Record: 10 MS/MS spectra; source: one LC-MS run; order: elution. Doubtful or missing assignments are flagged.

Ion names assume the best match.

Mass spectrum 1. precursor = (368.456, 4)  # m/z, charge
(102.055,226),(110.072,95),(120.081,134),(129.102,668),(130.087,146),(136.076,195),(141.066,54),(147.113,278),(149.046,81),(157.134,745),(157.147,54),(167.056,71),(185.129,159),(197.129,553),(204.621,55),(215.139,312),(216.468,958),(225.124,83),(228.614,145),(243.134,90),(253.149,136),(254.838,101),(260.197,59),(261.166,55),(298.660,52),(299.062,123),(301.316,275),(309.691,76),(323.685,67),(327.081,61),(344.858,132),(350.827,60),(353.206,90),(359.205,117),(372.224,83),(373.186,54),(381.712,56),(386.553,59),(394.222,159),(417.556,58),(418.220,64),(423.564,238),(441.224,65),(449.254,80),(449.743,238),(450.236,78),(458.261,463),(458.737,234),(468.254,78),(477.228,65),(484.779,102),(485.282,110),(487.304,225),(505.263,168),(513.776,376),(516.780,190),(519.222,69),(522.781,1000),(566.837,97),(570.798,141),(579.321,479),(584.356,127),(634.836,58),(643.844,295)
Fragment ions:
- immonium E, 102.055
- y(1)-18, 129.102
- y(1)-17, 130.087
- y(1), 147.113
- a(2), 157.134
- b(2), 185.129
- y(9)^3+, 386.553
- y(7)-18^2+, 449.254
- y(7)-17^2+, 449.743
- y(7)^2+, 458.261
- y(4)-17, 485.282
- y(8)-18^2+, 513.776
- y(8)^2+, 522.781
- y(9)^2+, 579.321
- y(10)-18^2+, 634.836
- y(10)^2+, 643.844
Candidate: ALELEQERQRAK (90%)
Mods: none | Monoisotopic mass: 1469.7950 Da | Share of listed intensity explained: 45%

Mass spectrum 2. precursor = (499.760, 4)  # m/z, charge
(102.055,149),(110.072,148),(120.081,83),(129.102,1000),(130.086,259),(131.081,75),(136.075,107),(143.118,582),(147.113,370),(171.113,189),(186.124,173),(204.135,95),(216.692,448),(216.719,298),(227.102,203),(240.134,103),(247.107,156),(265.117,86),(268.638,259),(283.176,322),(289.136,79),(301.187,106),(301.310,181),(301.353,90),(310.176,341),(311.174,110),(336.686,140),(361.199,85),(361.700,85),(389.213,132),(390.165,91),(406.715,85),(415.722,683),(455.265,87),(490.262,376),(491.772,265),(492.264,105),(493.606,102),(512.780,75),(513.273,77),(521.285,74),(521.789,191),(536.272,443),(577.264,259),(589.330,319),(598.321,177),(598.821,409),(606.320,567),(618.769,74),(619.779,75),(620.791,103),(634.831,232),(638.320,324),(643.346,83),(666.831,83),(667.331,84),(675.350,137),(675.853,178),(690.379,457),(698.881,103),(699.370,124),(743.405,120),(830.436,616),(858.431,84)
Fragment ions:
- immonium E, 102.055
- y(1)-18, 129.102
- y(1)-17, 130.086
- immonium Y, 136.075
- y(1), 147.113
- b(3)^2+, 186.124
- y(4)^2+, 268.638
- y(2), 310.176
- y(6)^2+, 361.199
- y(4), 536.272
- b(10)^2+, 638.320
- b(11)^2+, 666.831
- b(11)^2+ isotope, 667.331
Candidate: TRIQNMRM[Oxidation]IDGKPEYK (50%) / TRIQNM[Oxidation]RMIDGKPEYK (40%)
Same sequence; the site is what is uncertain.

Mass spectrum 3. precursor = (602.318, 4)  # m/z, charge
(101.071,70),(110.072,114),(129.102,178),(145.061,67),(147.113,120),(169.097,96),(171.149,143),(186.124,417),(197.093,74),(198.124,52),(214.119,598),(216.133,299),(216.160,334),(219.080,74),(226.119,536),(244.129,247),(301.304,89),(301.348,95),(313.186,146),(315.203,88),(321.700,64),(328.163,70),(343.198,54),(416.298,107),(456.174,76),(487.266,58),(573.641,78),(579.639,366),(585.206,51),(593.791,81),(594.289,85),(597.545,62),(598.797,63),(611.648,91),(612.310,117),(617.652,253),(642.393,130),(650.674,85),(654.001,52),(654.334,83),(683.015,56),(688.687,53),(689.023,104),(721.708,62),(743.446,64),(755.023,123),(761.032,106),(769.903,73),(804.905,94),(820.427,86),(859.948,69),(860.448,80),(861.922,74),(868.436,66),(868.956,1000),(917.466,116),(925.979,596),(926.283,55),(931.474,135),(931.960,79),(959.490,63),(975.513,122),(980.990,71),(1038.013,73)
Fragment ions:
- immonium H, 110.072
- y(1)-18, 129.102
- b(2), 145.061
- y(1), 147.113
- internal-VN-28, 186.124
- internal-VN, 214.119
- a(3), 216.133
- b(3)-18, 226.119
- b(3), 244.129
- y(5)-17^2+, 313.186
- a(4), 315.203
- y(5)^2+, 321.700
- internal-NVN, 328.163
- b(4), 343.198
- y(3), 416.298
- y(15)^3+, 579.639
- y(16)^3+, 617.652
- y(5), 642.393
- y(17)^3+, 650.674
- y(18)^3+, 688.687
- y(18)^3+ isotope, 689.023
- y(19)^3+, 721.708
- y(6), 743.446
- y(13)^2+, 769.903
- y(14)^2+, 820.427
- y(15)-18^2+, 859.948
- y(15)-17^2+, 860.448
- y(15)^2+, 868.956
- y(16)-17^2+, 917.466
- y(16)^2+, 925.979
- y(17)^2+, 975.513
Candidate: GSVVNVNPTNTRAHSETPEIRK (99%)
Mods: none | Monoisotopic mass: 2405.2411 Da | Share of listed intensity explained: 69%

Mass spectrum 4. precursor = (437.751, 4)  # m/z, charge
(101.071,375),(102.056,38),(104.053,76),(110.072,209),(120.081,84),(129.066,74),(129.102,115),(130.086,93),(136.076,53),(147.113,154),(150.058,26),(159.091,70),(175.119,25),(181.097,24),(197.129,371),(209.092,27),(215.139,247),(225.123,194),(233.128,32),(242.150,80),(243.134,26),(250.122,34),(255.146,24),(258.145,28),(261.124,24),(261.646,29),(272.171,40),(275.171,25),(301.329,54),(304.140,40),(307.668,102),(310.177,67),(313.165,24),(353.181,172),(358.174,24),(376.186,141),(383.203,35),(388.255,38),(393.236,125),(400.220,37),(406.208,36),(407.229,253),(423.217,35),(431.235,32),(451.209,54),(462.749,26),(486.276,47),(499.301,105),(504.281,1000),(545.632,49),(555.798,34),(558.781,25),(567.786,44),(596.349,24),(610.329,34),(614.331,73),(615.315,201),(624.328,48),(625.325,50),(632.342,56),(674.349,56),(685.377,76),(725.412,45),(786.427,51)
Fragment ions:
- immonium Q, 101.071
- immonium E, 102.056
- immonium H, 110.072
- y(1)-18, 129.102
- y(1)-17, 130.086
- y(1), 147.113
- b(2)-18, 197.129
- b(2), 215.139
- y(2)-17, 258.145
- y(2), 275.171
- y(3), 388.255
- b(8)^2+, 462.749
- y(14)^3+, 545.632
- b(10)^2+, 555.798
- b(11)^2+, 624.328
- b(6), 674.349
Candidate: ITRSESLHVSHILQK (99%)
Mods: none | Monoisotopic mass: 1746.9741 Da | Share of listed intensity explained: 32%
Likely also present: RVHMTWVQPR, 3+, precursor 437.24. Ions: y(1) 175.119, y(2) 272.171, b(3) 393.236, y(4) 499.301, b(5) 625.325, y(5) 685.377, y(6) 786.427

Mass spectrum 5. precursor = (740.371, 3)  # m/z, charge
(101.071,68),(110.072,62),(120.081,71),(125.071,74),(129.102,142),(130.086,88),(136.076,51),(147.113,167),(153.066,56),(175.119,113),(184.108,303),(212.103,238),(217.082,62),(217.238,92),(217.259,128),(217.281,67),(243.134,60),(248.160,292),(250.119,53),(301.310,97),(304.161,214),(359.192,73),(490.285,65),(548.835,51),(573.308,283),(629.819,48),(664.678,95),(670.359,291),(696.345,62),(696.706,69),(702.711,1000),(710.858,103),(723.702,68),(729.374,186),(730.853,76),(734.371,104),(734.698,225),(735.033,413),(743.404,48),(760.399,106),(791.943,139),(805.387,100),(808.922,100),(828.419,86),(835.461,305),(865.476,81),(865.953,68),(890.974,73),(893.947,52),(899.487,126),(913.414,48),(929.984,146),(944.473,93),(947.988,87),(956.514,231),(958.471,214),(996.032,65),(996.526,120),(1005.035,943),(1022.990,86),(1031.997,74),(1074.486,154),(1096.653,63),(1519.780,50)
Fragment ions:
- immonium Q, 101.071
- b(2)-17^2+, 120.081
- y(1), 175.119
- y(2), 304.161
- y(9)^2+, 573.308
- y(11)^2+, 696.345
- precursor-18^3+, 734.371
- precursor-17^3+, 734.698
- precursor-17^3+ isotope, 735.033
- y(6), 805.387
- b(8), 828.419
- b(16)^2+, 893.947
- b(17)^2+, 958.471
- b(18)^2+, 1022.990
- y(18)^2+, 1031.997
- b(10), 1074.486
Candidate: RVLGESGEMDALRIQMEER (90%)
Mods: none | Monoisotopic mass: 2218.0834 Da | Share of listed intensity explained: 25%

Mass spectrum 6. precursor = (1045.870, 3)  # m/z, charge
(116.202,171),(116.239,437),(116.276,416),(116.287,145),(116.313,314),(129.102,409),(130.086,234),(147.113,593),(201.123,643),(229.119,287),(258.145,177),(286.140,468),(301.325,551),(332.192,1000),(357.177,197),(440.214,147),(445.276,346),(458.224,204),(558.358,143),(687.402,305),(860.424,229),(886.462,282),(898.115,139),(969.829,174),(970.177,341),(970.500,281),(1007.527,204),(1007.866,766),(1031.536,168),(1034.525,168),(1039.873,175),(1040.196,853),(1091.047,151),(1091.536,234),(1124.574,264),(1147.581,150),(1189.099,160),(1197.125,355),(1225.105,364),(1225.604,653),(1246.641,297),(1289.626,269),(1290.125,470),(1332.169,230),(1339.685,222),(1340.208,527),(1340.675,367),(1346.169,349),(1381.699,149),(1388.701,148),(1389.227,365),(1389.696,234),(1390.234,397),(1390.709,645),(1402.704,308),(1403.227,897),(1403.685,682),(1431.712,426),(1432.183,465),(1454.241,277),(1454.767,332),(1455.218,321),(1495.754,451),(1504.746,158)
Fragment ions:
- y(1)-18, 129.102
- y(1)-17, 130.086
- y(1), 147.113
- a(2), 201.123
- b(2), 229.119
- a(3), 258.145
- b(3), 286.140
- y(3), 332.192
- b(4), 357.177
- b(5)-18, 440.214
- y(4), 445.276
- b(5), 458.224
- y(5), 558.358
- y(6), 687.402
- y(26)^3+, 969.829
- y(27)^3+, 1007.527
- precursor-18^3+, 1039.873
- precursor-17^3+, 1040.196
- y(19)^2+, 1091.047
- y(20)^2+, 1147.581
- y(21)^2+, 1197.125
- b(22)^2+, 1225.105
- b(22)^2+ isotope, 1225.604
- y(22)^2+, 1246.641
- b(23)^2+, 1289.626
- b(23)^2+ isotope, 1290.125
- y(23)^2+, 1339.685
- b(24)^2+, 1346.169
- y(24)-17^2+, 1381.699
- y(24)^2+, 1390.234
- b(25)^2+, 1402.704
- y(26)^2+, 1454.241
- b(14)-17, 1504.746
Candidate: DLGATWVVLGHSERRHVFGESDELIGQK (90%)
Mods: none | Monoisotopic mass: 3134.5897 Da | Share of listed intensity explained: 50%

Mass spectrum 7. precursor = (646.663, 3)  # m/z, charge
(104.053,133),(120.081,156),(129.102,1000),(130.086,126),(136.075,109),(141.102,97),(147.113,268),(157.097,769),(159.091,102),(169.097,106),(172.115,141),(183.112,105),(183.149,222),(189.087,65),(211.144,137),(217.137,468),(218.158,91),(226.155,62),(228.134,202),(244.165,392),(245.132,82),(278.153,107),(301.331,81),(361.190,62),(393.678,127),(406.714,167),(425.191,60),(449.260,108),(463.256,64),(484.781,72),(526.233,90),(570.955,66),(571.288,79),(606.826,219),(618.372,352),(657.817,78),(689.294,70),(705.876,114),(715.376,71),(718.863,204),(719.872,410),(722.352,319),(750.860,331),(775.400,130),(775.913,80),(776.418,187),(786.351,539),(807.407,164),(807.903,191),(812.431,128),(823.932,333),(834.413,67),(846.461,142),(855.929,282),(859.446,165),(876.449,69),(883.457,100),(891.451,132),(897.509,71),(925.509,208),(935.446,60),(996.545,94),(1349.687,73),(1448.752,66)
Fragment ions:
- immonium M, 104.053
- a(2), 129.102
- y(1)-17, 130.086
- immonium Y, 136.075
- internal-AP-28, 141.102
- y(1), 147.113
- b(2), 157.097
- immonium W, 159.091
- internal-AP, 169.097
- internal-PL-28, 183.149
- internal-PL, 211.144
- b(3), 228.134
- y(2), 278.153
- y(3)-64, 361.190
- y(6)^2+, 393.678
- y(3), 425.191
- y(4), 526.233
- y(13)^3+, 570.955
- y(13)^3+ isotope, 571.288
- y(10)^2+, 657.817
- y(5), 689.294
- y(11)-64^2+, 718.863
- y(6)-64, 722.352
- y(11)^2+, 750.860
- y(12)-64^2+, 775.400
- y(6), 786.351
- y(12)^2+, 807.407
- y(12)^2+ isotope, 807.903
- y(13)-64^2+, 823.932
- y(13)^2+, 855.929
- y(14)-64^2+, 859.446
- y(14)^2+, 891.451
Candidate: GVAPLWMRQIPYTM[Oxidation]MK (95%) / GVAPLWMRQIPYTMM[Oxidation]K (5%)
Same sequence; the site is what is uncertain.
Mods: oxidation on M14 | Monoisotopic mass: 1936.9726 Da | Share of listed intensity explained: 60%

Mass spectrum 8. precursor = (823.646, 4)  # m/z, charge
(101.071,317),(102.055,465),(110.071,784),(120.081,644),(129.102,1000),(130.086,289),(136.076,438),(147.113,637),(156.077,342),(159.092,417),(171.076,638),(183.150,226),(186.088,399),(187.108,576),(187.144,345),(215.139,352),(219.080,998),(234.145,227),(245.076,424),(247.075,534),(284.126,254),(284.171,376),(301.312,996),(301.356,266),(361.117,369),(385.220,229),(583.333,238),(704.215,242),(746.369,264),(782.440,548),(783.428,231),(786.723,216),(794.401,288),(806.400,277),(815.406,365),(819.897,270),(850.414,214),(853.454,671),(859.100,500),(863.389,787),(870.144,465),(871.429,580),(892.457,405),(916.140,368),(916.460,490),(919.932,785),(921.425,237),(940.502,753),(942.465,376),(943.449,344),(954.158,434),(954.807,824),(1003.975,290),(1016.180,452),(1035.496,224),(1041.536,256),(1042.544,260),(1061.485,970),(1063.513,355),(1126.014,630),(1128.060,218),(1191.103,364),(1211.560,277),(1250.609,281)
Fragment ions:
- immonium Q, 101.071
- immonium E, 102.055
- immonium H, 110.071
- immonium F, 120.081
- y(1)-18, 129.102
- y(1)-17, 130.086
- immonium Y, 136.076
- y(1), 147.113
- immonium W, 159.092
- internal-PAD, 284.126
- y(2), 284.171
- y(4), 583.333
- y(6), 782.440
- y(7), 853.454
- b(14)^2+, 863.389
- b(15)^2+, 919.932
- y(8), 940.502
- b(17)^2+, 1003.975
- y(9), 1041.536
- y(9) isotope, 1042.544
- b(18)^2+, 1061.485
- b(19)^2+, 1126.014
Candidate: YEADMCVRRFPLEDIPADETSAAQWLHK (90%)
Mods: none | Monoisotopic mass: 3290.5489 Da | Share of listed intensity explained: 42%

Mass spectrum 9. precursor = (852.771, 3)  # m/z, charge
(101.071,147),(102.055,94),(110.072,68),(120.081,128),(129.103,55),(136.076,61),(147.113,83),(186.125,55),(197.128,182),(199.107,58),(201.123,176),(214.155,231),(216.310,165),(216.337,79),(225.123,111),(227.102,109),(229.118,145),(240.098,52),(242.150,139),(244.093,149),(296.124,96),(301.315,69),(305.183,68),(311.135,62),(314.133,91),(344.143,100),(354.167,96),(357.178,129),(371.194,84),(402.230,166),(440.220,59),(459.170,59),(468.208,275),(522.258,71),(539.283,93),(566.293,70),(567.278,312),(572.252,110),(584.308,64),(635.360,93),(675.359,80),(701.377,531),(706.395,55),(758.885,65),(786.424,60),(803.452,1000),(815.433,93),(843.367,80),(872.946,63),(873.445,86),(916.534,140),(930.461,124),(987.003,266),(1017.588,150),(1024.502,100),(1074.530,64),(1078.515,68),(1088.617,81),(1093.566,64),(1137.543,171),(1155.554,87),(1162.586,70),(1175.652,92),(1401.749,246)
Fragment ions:
- a(1), 101.071
- immonium E, 102.055
- immonium F, 120.081
- y(1)-18, 129.103
- y(1), 147.113
- internal-PE-28, 199.107
- internal-LD-28, 201.123
- a(2), 214.155
- b(2)-17, 225.123
- internal-PE, 227.102
- internal-LD, 229.118
- b(2), 242.150
- internal-EN, 244.093
- internal-PES-18, 296.124
- internal-PES, 314.133
- internal-LDD, 344.143
- b(3)-17, 354.167
- internal-LEN, 357.178
- b(3), 371.194
- y(7)^2+, 402.230
- internal-DDLD, 459.170
- b(4)-17, 468.208
- b(5)-18, 566.293
- b(5)-17, 567.278
- b(5), 584.308
- y(5), 635.360
- y(13)^2+, 701.377
- y(6), 706.395
- y(14)^2+, 758.885
- y(7)-17, 786.424
- y(7), 803.452
- y(15)^2+, 815.433
- y(16)^2+, 872.946
- y(16)^2+ isotope, 873.445
- y(8), 916.534
- y(17)^2+, 930.461
- y(18)^2+, 987.003
- y(9), 1017.588
- y(10), 1088.617
- y(20)^2+, 1093.566
- b(10)-18, 1137.543
- b(10), 1155.554
- y(11), 1175.652
- y(13), 1401.749
Candidate: QLENVLDDLDPESATLPAGFRQK (99%)
Mods: none | Monoisotopic mass: 2555.2867 Da | Share of listed intensity explained: 80%

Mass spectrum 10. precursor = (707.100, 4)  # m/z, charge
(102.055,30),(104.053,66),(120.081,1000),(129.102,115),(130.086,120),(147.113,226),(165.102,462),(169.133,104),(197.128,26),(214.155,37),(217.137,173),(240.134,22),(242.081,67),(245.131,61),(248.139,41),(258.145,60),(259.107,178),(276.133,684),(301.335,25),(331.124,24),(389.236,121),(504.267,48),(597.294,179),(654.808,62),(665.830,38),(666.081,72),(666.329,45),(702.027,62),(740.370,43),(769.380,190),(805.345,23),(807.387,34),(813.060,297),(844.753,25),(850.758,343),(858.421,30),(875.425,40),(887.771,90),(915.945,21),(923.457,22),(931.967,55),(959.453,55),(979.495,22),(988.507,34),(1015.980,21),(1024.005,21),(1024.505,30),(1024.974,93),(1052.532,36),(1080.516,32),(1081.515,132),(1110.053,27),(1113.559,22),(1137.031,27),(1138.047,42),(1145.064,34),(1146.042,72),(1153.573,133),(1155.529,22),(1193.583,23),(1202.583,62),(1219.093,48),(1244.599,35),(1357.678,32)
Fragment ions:
- immonium E, 102.055
- immonium M, 104.053
- immonium F, 120.081
- y(1)-18, 129.102
- y(1)-17, 130.086
- y(1), 147.113
- internal-IM-28, 217.137
- internal-IM, 245.131
- a(2), 248.139
- y(2)-18, 258.145
- b(2)-17, 259.107
- b(2), 276.133
- internal-SDQ, 331.124
- y(3), 389.236
- y(4), 504.267
- y(10)^2+, 597.294
- y(11)^2+, 654.808
- y(18)^3+, 702.027
- y(19)^3+, 740.370
- y(20)^3+, 769.380
- b(21)^3+, 813.060
- y(15)^2+, 875.425
- y(16)-17^2+, 923.457
- y(16)^2+, 931.967
- y(17)-18^2+, 979.495
- y(17)^2+, 988.507
- y(18)^2+, 1052.532
- y(19)^2+, 1110.053
- y(20)-17^2+, 1145.064
- y(20)^2+, 1153.573
- y(10), 1193.583
Candidate: FQIMSDQIIGRIDDMSSRIDDLEK (99%)
Mods: none | Monoisotopic mass: 2824.3735 Da | Share of listed intensity explained: 66%

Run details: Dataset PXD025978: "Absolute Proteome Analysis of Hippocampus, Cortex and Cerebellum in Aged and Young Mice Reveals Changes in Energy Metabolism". This one is from Mus musculus. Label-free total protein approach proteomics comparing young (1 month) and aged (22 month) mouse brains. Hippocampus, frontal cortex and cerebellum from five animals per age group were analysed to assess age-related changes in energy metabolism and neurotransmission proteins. Sample details: strain: C57BL/10J; extract: SDS lysate, MED FASP LysC and trypsin digest. Peptides were produced with trypsin as the protease. Fragmentation: HCD; instrument: Q Exactive HF.